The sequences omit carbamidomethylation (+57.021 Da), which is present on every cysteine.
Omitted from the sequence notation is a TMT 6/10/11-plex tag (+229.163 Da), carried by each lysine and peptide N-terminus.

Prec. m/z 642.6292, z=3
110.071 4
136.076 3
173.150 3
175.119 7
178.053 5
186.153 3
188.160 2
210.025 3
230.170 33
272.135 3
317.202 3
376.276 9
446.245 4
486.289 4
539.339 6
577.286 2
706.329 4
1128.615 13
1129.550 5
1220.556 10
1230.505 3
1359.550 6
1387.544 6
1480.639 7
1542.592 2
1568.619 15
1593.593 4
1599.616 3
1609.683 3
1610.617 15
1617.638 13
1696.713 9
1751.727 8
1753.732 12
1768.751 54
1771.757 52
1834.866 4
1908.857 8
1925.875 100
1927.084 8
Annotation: no ion series assigned
Putative peptide: unknown
Observed mass: 1924.866 Da

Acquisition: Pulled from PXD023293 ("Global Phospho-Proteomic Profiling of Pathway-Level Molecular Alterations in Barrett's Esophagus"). Sample species: Homo sapiens. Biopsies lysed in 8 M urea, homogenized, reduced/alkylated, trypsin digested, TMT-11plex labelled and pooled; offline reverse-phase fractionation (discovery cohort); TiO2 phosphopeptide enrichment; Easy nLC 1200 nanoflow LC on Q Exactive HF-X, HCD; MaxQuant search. The sample: material: esophageal biopsy; multiplexed: Barrett's esophagus, paired adjacent normal and non-Barrett's control biopsies. Proteolytic enzyme: trypsin. The mass spectrometer used for acquisition was Q Exactive HF-X. The peak lists were processed by MaxQuant, which moves fragments of known charge to their 1+ m/z.